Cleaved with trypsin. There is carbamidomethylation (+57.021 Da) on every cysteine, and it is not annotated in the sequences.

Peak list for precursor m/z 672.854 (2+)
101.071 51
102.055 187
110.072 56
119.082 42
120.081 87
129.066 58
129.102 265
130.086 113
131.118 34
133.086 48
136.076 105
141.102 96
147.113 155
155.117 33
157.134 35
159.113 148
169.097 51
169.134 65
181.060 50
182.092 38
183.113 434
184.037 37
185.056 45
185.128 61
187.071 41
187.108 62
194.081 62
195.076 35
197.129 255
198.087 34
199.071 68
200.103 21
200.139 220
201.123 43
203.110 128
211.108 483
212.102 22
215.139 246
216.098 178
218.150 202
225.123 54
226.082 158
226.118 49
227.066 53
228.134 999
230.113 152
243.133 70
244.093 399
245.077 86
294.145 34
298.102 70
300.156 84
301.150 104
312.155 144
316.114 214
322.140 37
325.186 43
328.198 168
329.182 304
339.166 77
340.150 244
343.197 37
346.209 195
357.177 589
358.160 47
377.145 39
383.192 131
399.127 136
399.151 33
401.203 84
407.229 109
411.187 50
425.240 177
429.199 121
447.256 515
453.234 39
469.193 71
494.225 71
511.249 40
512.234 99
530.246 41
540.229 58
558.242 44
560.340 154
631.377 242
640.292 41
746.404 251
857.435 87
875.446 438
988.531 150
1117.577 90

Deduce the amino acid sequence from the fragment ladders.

Precursor neutral mass is 1343.693 Da (m/z 672.854, charge state 2+).

y ions, from the C-terminus, starting at water plus a proton (19.018):
y1 147.113: +128.095 = K
y2 218.150: +71.037 = A
y3 346.209: +128.059 = Q
y4 447.256: +101.047 = T
y5 560.340: +113.084 = L/I
y6 631.377: +71.037 = A
y7 746.404: +115.027 = D
y8 875.446: +129.042 = E
y9 988.531: +113.085 = L/I
y10 1117.577: +129.046 = E
MH+ minus the last y ion: 227.12 = possibly A + R, or L/I + N, or Q + V (order not shown)

b series, read from the N-terminus, beginning at a proton (1.007):
b2 228.134: +227.127 = possibly A + R, or L/I + N, or Q + V (order not shown)
b3 357.177: +129.043 = E

Combined: [227.127]ELEDALTQAK. These steps give only the mass of each gap. L is written for L/I.

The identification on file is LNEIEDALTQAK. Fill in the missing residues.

227.127 = LN (calculated 227.127)
The whole peptide comes to 1343.693 Da, against 1343.693 measured.

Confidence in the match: 99%
Fragment matches: 147.113 = y1 | 218.150 = y2 | 346.209 = y3 | 447.256 = y4 | 560.340 = y5 | 631.377 = y6 | 746.404 = y7 | 875.446 = y8 | 988.531 = y9 | 1117.577 = y10 | 228.134 = b2 | 357.177 = b3 | 129.102 = y1-H2O | 130.086 = y1-NH3 | 201.123 = y2-NH3 | 328.198 = y3-H2O | 857.435 = y8-H2O | 211.108 = b2-NH3 | 339.166 = b3-H2O | 340.150 = b3-NH3 | 453.234 = b4-NH3 | 200.139 = a2 | 329.182 = a3 | 157.134 = AL-CO internal | 185.128 = AL internal | 187.071 = DA internal | 197.129 = LT-H2O internal | 200.103 = QA internal | 212.102 = TQ-H2O internal | 215.139 = LT internal | 216.098 = NE-CO internal | 225.123 = EI-H2O internal | 226.082 = NE-H2O internal | 227.066 = ED-H2O internal | 230.113 = TQ internal | 243.133 = EI internal | 244.093 = NE internal | 245.077 = ED internal | 298.102 = EDA-H2O internal | 300.156 = DAL internal | 301.150 = TQA internal | 316.114 = EDA internal | 325.186 = LTQ-H2O internal | 343.197 = LTQ internal | 358.160 = IED internal | 401.203 = DALT internal | 429.199 = IEDA internal | 101.071 = imm(Q) | 102.055 = imm(E)